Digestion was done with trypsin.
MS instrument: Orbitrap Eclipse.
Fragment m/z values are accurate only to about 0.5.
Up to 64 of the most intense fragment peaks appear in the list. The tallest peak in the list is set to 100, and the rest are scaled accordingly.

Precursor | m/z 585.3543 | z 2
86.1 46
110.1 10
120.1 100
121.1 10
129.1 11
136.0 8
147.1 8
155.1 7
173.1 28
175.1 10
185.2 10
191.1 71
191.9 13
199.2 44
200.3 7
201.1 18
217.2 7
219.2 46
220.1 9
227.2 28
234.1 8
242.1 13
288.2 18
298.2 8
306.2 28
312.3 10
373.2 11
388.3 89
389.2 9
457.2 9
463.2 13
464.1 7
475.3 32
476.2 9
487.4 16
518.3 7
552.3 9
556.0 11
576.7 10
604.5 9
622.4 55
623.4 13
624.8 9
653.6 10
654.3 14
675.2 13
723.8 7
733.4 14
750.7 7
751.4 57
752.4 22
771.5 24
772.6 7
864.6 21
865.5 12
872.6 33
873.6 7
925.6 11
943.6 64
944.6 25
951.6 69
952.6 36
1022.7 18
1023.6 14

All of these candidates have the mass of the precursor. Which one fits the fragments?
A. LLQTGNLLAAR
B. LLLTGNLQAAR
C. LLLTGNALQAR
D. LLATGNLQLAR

D

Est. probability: 99%
Explained peaks:
175.1  y1
199.2  a2
227.2  b2
298.2  b3
487.4  y4
552.3  b6-H2O
771.5  y7
772.6  y7 13C
872.6  y8
873.6  y8 13C
925.6  y9-H2O
943.6  y9
944.6  y9 13C